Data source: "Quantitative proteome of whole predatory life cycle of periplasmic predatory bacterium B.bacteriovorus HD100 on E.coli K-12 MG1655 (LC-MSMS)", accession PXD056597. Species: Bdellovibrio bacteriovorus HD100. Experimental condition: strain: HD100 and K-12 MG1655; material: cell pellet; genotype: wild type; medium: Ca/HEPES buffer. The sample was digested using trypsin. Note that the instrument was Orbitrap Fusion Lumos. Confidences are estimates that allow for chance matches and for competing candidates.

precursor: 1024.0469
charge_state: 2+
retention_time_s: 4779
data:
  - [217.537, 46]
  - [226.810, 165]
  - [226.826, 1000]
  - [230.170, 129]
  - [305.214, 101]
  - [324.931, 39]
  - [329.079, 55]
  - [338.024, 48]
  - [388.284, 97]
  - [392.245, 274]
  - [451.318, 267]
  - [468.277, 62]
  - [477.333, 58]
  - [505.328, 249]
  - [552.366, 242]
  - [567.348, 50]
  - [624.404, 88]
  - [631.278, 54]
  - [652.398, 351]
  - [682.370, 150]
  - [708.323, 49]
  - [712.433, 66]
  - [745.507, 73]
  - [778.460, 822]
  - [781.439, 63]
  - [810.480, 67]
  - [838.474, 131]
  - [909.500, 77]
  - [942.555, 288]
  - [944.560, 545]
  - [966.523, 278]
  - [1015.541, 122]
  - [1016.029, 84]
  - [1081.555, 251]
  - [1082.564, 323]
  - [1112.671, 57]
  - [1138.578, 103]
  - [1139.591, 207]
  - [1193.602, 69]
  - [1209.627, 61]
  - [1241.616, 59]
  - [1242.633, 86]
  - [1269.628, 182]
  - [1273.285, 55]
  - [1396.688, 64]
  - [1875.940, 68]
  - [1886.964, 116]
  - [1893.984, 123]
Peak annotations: 305.214 intact tag, 392.245 b1, 451.318 y1, 477.333 a2, 505.328 b2, 552.366 y2, 624.404 a3, 652.398 b3, 778.460 y4, 810.480 a4, 838.474 b4, 909.500 y5, 966.523 b5, 1081.555 b6, 1082.564 b6 M+1, 1138.578 b7, 1269.628 b8
Rank 1: [TMTpro]-SLFWQDGMPETK[TMTpro] (prob. 0.99)
Mass error: +2.5 ppm
Explained intensity: 48%
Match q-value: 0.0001
Species: Bdellovibrio bacteriovorus
Neutral mass: 2046.079 Da